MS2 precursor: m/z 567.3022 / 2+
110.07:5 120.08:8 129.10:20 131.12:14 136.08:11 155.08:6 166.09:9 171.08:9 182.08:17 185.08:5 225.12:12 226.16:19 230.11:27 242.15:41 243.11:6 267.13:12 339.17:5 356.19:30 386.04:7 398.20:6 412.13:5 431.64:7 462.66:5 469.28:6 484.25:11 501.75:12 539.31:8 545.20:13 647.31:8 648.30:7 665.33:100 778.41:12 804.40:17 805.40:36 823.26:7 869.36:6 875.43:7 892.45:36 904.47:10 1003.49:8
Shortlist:
1) IQNLPKNGSY, probability 90%
Elemental formula: C50H80N14O16; Calculated mass: 1132.5877 Da; From protein: Acyl-CoA-binding domain-containing protein 4 (ACBD4, Q8NC06); Protein's organism: Homo sapiens
Assigned peaks: 136.08 -> Y immonium, 182.08 -> y1, 225.12 -> b2-17, 226.16 -> int(PK), 242.15 -> b2, 243.11 -> int(QN), 339.17 -> b3-17, 356.19 -> b3, 469.28 -> b4, 484.25 -> int(PKNGS), 501.75 -> y9-18^2, 647.31 -> y6-18, 648.30 -> y6-17, 665.33 -> y6, 778.41 -> y7, 875.43 -> y8-17, 892.45 -> y8, 1003.49 -> y9-17

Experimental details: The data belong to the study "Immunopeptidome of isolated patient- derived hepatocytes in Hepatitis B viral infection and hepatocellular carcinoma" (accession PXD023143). The biological material was derived from Homo sapiens. Sample conditions: extract: HLA-I bound peptides (immunoprecipitation). Data were acquired on peptides that had not been treated with a protease. Instrument: Orbitrap Fusion Lumos; fragmentation: HCD.